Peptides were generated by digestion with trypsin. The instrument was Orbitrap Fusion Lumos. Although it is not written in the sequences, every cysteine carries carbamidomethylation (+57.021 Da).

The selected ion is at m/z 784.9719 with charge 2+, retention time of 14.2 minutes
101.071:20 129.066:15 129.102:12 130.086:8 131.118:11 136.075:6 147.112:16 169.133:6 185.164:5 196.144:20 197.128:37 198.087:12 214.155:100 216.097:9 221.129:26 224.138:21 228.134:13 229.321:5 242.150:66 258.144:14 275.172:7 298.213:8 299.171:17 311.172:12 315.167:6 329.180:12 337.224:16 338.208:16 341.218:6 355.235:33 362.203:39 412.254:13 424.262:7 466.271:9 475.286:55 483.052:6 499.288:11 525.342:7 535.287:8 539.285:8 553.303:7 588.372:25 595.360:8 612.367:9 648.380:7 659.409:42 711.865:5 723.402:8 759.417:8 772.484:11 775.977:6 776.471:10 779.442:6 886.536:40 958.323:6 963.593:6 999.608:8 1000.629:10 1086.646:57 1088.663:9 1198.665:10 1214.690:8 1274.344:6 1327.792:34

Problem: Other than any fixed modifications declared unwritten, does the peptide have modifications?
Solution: Negative.

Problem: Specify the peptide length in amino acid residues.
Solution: Peptide length = 14 residues.

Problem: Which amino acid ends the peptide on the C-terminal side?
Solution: That is lysine (K).

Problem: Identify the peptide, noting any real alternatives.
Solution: QILQSINIAILSQK
Certainty: 0.99

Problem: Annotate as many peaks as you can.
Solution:
* 101.07 = a1
* 129.10 = y1-18
* 130.09 = y1-17
* 147.11 = y1
* 198.09 = internal-QS-18
* 214.16 = a2
* 216.10 = internal-QS
* 224.14 = b2-18
* 228.13 = internal-IN
* 242.15 = b2
* 258.14 = y2-17
* 275.17 = y2
* 298.21 = internal-IAI
* 299.17 = internal-NIA
* 311.17 = internal-LQS-18
* 315.17 = internal-SIN
* 329.18 = internal-LQS
* 337.22 = b3-18
* 338.21 = b3-17
* 341.22 = internal-INI
* 355.24 = b3
* 362.20 = y3
* 412.25 = internal-INIA
* 466.27 = b4-17
* 475.29 = y4
* 553.30 = b5-17
* 588.37 = y5
* 659.41 = y6
* 772.48 = y7
* 779.44 = b7-18
* 886.54 = y8
* 999.61 = y9
* 1086.65 = y10
* 1327.79 = y12

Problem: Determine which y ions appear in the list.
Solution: y1, y2, y3, y4, y5, y6, y7, y8, y9, y10 and y12.

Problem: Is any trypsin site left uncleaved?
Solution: No site was missed.